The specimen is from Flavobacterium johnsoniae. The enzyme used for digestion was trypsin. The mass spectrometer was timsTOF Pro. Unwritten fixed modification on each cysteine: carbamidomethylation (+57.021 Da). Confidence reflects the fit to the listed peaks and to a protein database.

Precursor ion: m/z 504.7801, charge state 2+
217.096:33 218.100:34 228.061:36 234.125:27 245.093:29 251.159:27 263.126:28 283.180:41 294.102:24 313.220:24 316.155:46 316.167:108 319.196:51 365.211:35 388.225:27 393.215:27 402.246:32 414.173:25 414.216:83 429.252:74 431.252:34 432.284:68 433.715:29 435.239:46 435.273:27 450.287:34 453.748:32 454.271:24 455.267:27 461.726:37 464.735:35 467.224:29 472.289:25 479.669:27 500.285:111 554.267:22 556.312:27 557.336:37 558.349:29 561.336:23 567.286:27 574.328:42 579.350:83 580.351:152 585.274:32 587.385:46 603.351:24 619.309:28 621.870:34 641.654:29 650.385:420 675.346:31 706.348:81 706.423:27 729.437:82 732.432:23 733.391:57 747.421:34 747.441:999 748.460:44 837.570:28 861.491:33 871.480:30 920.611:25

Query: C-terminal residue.
Residue: lysine (K).

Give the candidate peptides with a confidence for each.
FNPAFIATK
Confidence in the match: very strong

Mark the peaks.
y3 319.196 | y4 432.284 | y5 579.350 | y6 650.385 | y7 747.441 | y8 861.491 | y8^2+ 431.252 | y5-H2O 561.336 | y7-H2O 729.437 | y7-H2O^2+ 365.211 | b2-NH3 245.093 | a2 234.125 | int. PAF 316.167 | int. PAFI 429.252 | int. PAFIA 500.285